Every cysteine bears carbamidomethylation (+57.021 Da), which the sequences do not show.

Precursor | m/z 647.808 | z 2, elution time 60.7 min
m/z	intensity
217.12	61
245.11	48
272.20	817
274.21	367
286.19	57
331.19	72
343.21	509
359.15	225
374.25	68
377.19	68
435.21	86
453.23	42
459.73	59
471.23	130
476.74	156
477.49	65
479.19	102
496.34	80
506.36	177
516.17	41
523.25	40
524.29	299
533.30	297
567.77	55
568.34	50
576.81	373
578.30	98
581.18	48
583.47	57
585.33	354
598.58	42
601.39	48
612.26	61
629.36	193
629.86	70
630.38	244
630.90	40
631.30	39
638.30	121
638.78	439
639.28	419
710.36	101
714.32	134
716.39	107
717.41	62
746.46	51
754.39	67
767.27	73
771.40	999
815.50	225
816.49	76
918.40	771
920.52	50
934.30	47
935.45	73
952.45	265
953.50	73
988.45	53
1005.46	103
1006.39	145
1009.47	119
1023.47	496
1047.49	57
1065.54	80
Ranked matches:
* AASFFGENQAPR	very high, 99%
Molecular formula: C57H83N17O18
Calculated mass: 1293.6102 Da
Share of listed intensity explained: 68%
Bond coverage: 10 of 11
Species: Prymnesium parvum
Precursor neutral mass: 1293.601 Da
Order taken from the database: P11-R12
Peak identities:
217.12	61	none
245.11	48	none
272.20	817	y2
274.21	367	none
286.19	57	none
331.19	72	none
343.21	509	y3
359.15	225	b4-H2O
374.25	68	none
377.19	68	b4
435.21	86	none
453.23	42	y4-H2O
459.73	59	y8^2+
471.23	130	y4
476.74	156	none
477.49	65	none
479.19	102	none
496.34	80	a5
506.36	177	b5-H2O
516.17	41	none
523.25	40	none
524.29	299	b5
533.30	297	y9^2+
567.77	55	none
568.34	50	y5-NH3
576.81	373	y10^2+
578.30	98	none
581.18	48	b6
583.47	57	none
585.33	354	y5
598.58	42	none
601.39	48	none
612.26	61	y11^2+
629.36	193	none
629.86	70	none
630.38	244	none
630.90	40	none
631.30	39	none
638.30	121	none
638.78	439	precursor-H2O^2+
639.28	419	none
710.36	101	b7
714.32	134	y6
716.39	107	none
717.41	62	none
746.46	51	none
754.39	67	y7-NH3
767.27	73	none
771.40	999	y7
815.50	225	none
816.49	76	none
918.40	771	y8
920.52	50	none
934.30	47	none
935.45	73	b9-NH3
952.45	265	b9
953.50	73	b9 isotope
988.45	53	none
1005.46	103	b10-H2O
1006.39	145	b10-NH3
1009.47	119	none
1023.47	496	b10
1047.49	57	y9-H2O
1065.54	80	y9

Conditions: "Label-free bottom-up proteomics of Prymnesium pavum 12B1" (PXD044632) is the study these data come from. The sample analysed here came from Prymnesium parvum. Sample conditions: strain: 12B1; material: lyophilized cell pellet; extract: tryptic peptides (urea/SDS lysate). The proteins were cleaved with trypsin. Recorded with CID fragmentation (instrument: Orbitrap Fusion). Fragment tolerance: 0.5 m/z.